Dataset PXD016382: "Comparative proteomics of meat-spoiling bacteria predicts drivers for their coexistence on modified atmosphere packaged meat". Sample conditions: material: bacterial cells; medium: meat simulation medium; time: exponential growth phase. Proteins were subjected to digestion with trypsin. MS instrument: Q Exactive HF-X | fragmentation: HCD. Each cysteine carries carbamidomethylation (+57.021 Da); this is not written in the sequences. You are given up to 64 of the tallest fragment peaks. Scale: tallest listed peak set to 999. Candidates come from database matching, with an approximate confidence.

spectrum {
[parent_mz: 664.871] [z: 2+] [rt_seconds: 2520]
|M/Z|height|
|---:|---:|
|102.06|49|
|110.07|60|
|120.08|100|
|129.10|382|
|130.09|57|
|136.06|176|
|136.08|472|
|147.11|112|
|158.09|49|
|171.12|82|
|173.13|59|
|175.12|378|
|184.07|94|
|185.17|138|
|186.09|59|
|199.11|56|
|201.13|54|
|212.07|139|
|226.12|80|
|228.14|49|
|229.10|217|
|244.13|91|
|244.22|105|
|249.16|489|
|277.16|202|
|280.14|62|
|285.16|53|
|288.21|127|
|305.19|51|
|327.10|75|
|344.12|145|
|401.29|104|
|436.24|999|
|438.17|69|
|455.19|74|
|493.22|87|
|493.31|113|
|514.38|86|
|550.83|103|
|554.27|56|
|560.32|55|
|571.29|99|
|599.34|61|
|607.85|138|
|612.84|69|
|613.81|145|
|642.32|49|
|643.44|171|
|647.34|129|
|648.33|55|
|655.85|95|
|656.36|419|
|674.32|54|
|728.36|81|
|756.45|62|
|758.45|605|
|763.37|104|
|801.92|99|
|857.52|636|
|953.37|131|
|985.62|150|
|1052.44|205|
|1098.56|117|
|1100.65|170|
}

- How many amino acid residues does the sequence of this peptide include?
  Peptide length = 11 residues.

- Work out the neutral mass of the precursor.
  1327.727 Da, i.e. (m/z − 1.00728) × 2.

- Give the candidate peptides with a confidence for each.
  NNDKVDEIILR, very strong

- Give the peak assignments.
  175.12 y1; 288.21 y2; 401.29 y3; 514.38 y4; 758.45 y6; 857.52 y7; 985.62 y8; 493.31 y8++; 1100.65 y9; 550.83 y9++; 607.85 y10++; 229.10 b2; 344.12 b3; 571.29 b5; 158.09 y1-NH3; 599.34 y10-NH3++; 212.07 b2-NH3; 327.10 b3-NH3; 455.19 b4-NH3; 554.27 b5-NH3; 656.36 precursor-NH3++; 102.06 immonium E

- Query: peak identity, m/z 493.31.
  Peak at m/z 493.31, assigned y8++: the last 8 residues (KVDEIILR), charge 2+.

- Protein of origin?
  Putative lipase/esterase (BTBSAS_150013, A0A2X0QFF0, Brochothrix thermosphacta), residues 259 to 269; it is shared, with other genes numbering 1.

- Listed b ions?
  b2, b3 and b5.